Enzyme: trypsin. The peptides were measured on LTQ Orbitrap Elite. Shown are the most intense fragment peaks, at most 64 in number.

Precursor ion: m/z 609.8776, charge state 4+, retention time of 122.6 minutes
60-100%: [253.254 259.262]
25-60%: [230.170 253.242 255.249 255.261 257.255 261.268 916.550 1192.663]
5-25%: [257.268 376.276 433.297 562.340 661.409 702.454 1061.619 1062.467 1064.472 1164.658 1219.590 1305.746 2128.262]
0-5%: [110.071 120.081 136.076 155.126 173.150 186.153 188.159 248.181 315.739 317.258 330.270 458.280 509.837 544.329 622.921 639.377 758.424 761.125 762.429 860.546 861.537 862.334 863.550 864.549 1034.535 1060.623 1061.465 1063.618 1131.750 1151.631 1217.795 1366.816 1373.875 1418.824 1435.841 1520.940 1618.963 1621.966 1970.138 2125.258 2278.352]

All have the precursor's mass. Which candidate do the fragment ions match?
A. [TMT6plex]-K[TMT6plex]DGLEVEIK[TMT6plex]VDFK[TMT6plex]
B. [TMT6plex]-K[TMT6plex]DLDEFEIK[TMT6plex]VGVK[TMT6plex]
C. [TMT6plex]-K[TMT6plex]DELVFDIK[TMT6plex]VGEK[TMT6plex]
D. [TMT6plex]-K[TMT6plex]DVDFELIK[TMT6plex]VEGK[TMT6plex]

D, that is, [TMT6plex]-K[TMT6plex]DVDFELIK[TMT6plex]VEGK[TMT6plex]. b and y ions matched to peaks: 2 for A, 3 for B, 8 for C and 15 for D.

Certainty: confident
Matched peaks: immonium F at 120.081; whole tag at 230.170; y1 at 376.276; y2 at 433.297; y5++ at 509.837; y3-H2O at 544.329; y3 at 562.340; y7++ at 622.921; y4 at 661.409; b2 at 702.454; b4 at 916.550; b5 at 1063.618; y6 at 1131.750; b6 at 1192.663; b7 at 1305.746; y8 at 1373.875; b8 at 1418.824; y9 at 1520.940